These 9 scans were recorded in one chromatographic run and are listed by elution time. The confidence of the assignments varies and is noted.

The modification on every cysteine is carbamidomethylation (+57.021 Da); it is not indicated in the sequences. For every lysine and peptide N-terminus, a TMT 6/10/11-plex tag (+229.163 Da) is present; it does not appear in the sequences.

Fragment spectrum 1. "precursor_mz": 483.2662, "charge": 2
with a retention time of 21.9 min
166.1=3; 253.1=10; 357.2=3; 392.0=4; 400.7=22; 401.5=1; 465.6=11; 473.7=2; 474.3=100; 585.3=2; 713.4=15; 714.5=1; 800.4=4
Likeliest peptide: VANAQSF (prob. 0.98)
Matched peaks:
- y1, 166.1
- y2, 253.1
- prec-H2O(2+), 474.3
- b4, 585.3
- b5, 713.4
- b5 13C, 714.5
- b6, 800.4

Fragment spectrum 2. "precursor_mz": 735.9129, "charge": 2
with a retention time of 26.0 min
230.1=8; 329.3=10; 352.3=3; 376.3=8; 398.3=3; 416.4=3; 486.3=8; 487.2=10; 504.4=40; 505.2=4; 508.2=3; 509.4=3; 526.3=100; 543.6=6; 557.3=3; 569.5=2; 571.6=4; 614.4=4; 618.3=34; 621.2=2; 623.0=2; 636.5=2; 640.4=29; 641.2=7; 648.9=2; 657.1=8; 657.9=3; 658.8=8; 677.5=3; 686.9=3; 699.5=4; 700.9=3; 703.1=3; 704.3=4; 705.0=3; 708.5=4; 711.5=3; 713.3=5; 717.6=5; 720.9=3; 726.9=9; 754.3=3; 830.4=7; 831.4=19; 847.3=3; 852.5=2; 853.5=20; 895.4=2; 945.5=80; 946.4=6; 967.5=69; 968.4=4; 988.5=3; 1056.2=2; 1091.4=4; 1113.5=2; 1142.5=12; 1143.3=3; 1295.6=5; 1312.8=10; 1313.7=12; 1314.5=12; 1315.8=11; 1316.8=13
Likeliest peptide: VSSDVIDQK with a sodium ion in place of a proton (+21.982 Da); the site is not settled (prob. 0.90)
Matched peaks:
- b1, 329.3
- y1, 376.3
- b2-H2O, 398.3
- b2, 416.4
- y2-NH3, 487.2
- y2, 504.4
- b4, 618.3
- b5-H2O, 699.5
- b5, 717.6
- prec-H2O(2+), 726.9
- b6, 830.4
- y5, 853.5
- b7, 967.5
- y8, 1142.5
- y8 13C, 1143.3

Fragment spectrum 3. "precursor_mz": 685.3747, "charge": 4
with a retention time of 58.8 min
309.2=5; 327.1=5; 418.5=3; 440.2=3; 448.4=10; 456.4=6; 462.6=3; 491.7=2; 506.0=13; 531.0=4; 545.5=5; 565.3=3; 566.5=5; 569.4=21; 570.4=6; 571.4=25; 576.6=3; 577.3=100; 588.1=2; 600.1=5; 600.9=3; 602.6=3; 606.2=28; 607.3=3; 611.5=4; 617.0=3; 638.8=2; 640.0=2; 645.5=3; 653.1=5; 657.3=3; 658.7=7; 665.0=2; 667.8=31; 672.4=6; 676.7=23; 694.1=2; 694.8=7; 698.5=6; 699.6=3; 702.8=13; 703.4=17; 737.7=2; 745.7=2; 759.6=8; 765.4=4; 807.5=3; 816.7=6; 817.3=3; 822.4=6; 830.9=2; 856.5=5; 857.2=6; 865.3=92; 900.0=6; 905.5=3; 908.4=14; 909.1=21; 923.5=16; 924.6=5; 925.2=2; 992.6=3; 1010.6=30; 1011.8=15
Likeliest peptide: LLLEN[Ammonia-loss]GASPNLATTAGHTPLHTAAR (prob. 0.70)
Matched peaks:
- b2, 456.4
- b8(2+), 506.0
- b3, 569.4
- b3 13C, 570.4
- y17(3+), 577.3
- y18(3+), 606.2
- y12(2+), 617.0
- y13(2+), 667.8
- b4, 698.5
- b4 13C, 699.6
- y14(2+), 702.8
- y15(2+), 759.6
- y7, 765.4
- y16(2+), 816.7
- y17(2+), 865.3
- b7-H2O, 905.5
- y18(2+), 908.4
- b7, 923.5
- b7 13C, 924.6
- b8-H2O, 992.6
- b8, 1010.6
- b8 13C, 1011.8

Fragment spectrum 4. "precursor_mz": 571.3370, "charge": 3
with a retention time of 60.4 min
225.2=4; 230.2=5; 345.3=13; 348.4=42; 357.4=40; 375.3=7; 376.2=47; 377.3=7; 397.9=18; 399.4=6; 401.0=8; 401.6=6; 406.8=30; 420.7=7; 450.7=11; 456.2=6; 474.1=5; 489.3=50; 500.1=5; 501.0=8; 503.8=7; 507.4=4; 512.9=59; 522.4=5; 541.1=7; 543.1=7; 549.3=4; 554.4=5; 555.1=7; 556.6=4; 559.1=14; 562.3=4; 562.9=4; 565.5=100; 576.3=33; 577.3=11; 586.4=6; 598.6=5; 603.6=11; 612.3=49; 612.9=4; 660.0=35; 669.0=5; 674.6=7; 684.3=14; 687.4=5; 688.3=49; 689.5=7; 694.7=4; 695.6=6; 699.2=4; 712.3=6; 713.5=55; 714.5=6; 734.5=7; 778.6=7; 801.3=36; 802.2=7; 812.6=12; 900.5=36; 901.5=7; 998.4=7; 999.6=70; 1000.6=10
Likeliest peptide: N[Deamidated]EVDLVVHSLK (prob. 0.99)
Matched peaks:
- b1, 345.3
- y4(2+), 357.4
- y1, 376.2
- y1 13C, 377.3
- y5-H2O(2+), 397.9
- b5(2+), 401.0
- y5(2+), 406.8
- b6(2+), 450.7
- b2, 474.1
- y2, 489.3
- y7(2+), 512.9
- prec-H2O(3+), 565.5
- y3, 576.3
- y3 13C, 577.3
- b9-H2O(2+), 603.6
- b9(2+), 612.3
- b10-H2O(2+), 660.0
- b10(2+), 669.0
- y10(2+), 684.3
- b4, 688.3
- b4 13C, 689.5
- y4, 713.5
- y4 13C, 714.5
- b5, 801.3
- b5 13C, 802.2
- y5, 812.6
- b6, 900.5
- b6 13C, 901.5
- b7, 999.6
- b7 13C, 1000.6

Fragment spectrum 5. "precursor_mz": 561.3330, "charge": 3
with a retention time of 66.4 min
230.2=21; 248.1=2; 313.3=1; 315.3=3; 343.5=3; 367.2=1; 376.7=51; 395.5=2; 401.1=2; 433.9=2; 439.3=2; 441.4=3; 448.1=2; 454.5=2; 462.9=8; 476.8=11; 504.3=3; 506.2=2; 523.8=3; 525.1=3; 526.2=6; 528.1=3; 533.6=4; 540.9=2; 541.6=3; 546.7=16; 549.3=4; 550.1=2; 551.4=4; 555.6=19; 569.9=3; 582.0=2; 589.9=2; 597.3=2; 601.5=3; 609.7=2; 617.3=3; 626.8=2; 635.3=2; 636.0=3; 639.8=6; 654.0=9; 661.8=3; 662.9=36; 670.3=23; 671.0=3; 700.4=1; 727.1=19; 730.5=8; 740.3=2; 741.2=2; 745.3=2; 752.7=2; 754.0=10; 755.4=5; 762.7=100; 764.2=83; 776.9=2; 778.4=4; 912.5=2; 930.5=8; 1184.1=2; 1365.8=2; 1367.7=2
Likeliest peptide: LSNGVTEILQK and a sodium ion in place of a proton (+21.982 Da), position not fixed by the fragments (prob. 0.90)
Matched peaks:
- a1, 315.3
- y5(2+), 441.4
- b7(2+), 476.8
- y2, 504.3
- b3-H2O, 526.2
- y7(2+), 541.6
- prec-H2O(3+), 555.6
- y8(2+), 569.9
- y3, 617.3
- y9(2+), 626.8
- b10(2+), 654.0
- y10(2+), 670.3
- b5, 700.4
- y4, 730.5

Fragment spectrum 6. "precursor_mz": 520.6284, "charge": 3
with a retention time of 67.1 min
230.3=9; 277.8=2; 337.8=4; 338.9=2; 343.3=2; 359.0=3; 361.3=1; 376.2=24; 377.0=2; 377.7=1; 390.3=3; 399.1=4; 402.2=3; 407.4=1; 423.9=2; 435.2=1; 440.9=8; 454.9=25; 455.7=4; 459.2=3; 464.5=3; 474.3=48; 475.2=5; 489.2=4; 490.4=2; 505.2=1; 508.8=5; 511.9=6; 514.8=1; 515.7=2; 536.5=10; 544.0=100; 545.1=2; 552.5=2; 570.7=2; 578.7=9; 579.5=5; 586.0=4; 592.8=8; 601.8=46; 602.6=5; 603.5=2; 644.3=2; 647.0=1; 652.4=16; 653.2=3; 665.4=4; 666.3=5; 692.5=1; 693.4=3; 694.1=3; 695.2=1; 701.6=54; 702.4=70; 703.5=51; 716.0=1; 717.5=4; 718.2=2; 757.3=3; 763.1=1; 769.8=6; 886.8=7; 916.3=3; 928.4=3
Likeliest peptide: EDAVLEYLK, carrying a sodium ion in place of a proton (+21.982 Da) at an undetermined site (prob. 0.90)
Matched peaks:
- y1, 376.2
- y1 13C, 377.0
- y4(2+), 402.2
- b6(2+), 454.9
- b2, 474.3
- b2 13C, 475.2
- y2, 489.2
- b7(2+), 536.5
- y7(2+), 544.0
- y8(2+), 601.8
- b4, 644.3
- y3, 652.4
- y3 13C, 653.2
- b5, 757.3
- y5, 916.3

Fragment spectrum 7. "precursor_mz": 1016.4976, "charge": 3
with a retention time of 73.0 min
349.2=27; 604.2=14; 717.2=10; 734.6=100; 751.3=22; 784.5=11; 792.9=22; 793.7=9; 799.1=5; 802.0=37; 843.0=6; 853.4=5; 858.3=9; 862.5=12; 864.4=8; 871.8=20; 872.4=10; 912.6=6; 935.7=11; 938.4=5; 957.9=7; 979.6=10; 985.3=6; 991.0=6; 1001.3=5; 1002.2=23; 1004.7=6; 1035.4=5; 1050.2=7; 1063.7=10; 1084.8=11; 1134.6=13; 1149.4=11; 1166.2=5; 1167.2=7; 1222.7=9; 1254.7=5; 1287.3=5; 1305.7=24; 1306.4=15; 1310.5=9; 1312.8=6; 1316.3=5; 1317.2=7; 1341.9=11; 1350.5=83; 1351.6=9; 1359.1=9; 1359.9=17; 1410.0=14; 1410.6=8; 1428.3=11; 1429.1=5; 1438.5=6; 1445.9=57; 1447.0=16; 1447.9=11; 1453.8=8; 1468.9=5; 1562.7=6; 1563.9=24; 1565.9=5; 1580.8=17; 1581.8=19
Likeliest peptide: TSGELFAQAPVDQFPGTAVESVTDSSR plus a sodium ion in place of a proton (+21.982 Da), site not determined (prob. 0.90)
Matched peaks:
- y3, 349.2
- b4, 604.2
- b12(2+), 734.6
- y7, 751.3
- y8-H2O, 862.5
- b6, 864.4
- b14(2+), 871.8
- b7, 935.7
- y18(2+), 957.9
- b8, 1063.7
- b19(2+), 1084.8
- b9, 1134.6
- b20(2+), 1149.4
- y22(2+), 1166.2
- y23(2+), 1222.7
- y24(2+), 1287.3
- y13, 1305.7
- b11-H2O, 1312.8
- b24(2+), 1350.5
- y26(2+), 1359.1
- b26-H2O(2+), 1428.3
- y15-H2O, 1562.7
- y15, 1580.8
- y15 13C, 1581.8

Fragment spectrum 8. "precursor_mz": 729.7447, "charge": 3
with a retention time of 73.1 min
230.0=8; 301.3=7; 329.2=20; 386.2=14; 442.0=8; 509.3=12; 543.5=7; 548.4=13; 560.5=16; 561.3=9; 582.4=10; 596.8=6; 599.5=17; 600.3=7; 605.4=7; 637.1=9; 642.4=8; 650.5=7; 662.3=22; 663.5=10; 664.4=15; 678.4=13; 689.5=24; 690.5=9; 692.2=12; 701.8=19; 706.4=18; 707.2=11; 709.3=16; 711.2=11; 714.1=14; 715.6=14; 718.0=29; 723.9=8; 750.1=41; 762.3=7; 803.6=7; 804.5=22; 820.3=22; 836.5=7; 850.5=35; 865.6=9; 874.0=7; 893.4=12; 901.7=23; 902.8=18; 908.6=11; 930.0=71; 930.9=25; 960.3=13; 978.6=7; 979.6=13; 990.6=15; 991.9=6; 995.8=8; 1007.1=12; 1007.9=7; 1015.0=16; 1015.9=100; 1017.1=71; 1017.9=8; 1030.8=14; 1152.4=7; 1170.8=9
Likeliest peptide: VGPVPWLGPQTDEAIK and a sodium ion in place of a proton (+21.982 Da), position not fixed by the fragments (prob. 0.90)
Matched peaks:
- a1, 301.3
- b1, 329.2
- b2, 386.2
- b8-H2O(2+), 509.3
- y3-NH3, 543.5
- y3, 560.5
- b4, 582.4
- y9(2+), 605.4
- y4, 689.5
- y4 13C, 690.5
- prec-H2O(3+), 723.9
- b12(2+), 750.1
- y12(2+), 803.6
- b6, 865.6
- y14(2+), 901.7
- y15(2+), 930.0
- b7, 978.6
- y8, 1152.4

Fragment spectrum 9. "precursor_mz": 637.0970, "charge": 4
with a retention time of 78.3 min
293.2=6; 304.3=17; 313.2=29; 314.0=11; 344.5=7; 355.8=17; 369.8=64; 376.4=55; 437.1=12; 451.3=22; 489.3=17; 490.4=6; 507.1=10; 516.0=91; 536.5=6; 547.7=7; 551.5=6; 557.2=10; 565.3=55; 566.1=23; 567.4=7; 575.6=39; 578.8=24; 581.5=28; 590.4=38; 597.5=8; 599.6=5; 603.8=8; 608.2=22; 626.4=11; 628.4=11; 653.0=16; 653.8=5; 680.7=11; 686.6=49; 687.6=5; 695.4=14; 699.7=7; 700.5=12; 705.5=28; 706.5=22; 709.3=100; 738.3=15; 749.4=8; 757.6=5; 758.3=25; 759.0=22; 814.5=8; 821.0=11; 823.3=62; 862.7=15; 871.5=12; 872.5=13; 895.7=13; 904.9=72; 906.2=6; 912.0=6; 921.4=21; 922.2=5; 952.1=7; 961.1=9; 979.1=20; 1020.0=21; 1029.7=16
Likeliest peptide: unidentified

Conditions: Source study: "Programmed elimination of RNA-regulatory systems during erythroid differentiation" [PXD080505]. Species listed for the study: Homo sapiens and Mus musculus. The study asks how the CTLH (GID) ubiquitin ligase complex, directed by YPEL5, eliminates RNA-regulatory proteins during late erythropoiesis. These runs are the 12 basic reversed-phase fractions of one TMT-multiplexed proteomics experiment on sorted blood reticulocytes, apparently comparing mice deficient in UBE2H or MAEA (CTLH pathway components) with controls. Sample details: material: sorted blood reticulocytes; method: TMT multiplexed, SPS-MS3 with FAIMS; fraction: BPRP fraction 01. Digestion was done with trypsin. The data were collected using CID fragmentation. MS2 resolution: low (0.5 m/z tolerance).